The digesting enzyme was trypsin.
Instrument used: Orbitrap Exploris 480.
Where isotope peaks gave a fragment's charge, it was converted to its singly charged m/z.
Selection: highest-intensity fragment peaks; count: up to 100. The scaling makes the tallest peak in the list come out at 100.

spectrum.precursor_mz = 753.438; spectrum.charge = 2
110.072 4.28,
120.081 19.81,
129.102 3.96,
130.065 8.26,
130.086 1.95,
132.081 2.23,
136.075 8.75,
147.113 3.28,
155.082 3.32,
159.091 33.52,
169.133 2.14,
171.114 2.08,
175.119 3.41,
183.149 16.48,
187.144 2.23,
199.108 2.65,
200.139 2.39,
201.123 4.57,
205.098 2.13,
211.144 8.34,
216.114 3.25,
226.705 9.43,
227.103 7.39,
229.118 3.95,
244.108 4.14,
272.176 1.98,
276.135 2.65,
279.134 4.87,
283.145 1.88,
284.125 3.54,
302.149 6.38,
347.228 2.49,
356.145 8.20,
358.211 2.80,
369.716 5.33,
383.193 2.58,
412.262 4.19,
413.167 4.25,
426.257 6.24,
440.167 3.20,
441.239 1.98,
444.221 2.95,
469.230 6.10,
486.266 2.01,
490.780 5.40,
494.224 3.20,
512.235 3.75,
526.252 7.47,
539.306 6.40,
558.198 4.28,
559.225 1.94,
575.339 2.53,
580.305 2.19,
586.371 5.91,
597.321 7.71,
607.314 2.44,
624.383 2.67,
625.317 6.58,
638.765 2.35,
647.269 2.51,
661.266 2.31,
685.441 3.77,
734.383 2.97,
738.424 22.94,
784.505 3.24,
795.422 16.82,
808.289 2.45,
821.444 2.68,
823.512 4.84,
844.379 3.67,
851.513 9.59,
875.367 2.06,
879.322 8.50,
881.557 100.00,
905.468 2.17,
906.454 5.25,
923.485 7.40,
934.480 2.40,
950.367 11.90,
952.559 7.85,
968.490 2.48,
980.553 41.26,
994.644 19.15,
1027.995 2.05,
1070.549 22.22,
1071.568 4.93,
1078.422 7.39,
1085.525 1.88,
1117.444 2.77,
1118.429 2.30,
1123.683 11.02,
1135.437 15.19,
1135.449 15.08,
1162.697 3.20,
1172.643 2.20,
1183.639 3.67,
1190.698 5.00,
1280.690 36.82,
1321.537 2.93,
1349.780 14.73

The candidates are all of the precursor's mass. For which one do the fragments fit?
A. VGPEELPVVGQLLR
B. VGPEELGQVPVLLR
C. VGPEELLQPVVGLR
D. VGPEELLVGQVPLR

Answer: A
Series b and y, matched ions: 12 for A, 8 for B, 8 for C and 8 for D.

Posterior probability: 99%
Fragment ions:
mz,ion
881.557,y8
994.644,y9
1349.780,y12
1123.683,y10
356.145,PEE internal
597.321,a6
625.317,b6
469.230,PEEL internal
586.371,y5
413.167,GPEE internal
129.102,a2
685.441,y6
512.235,b5
284.125,GPE internal
175.119,y1
784.505,y7
494.224,b5-H2O
821.444,b8
383.193,b4
607.314,b6-H2O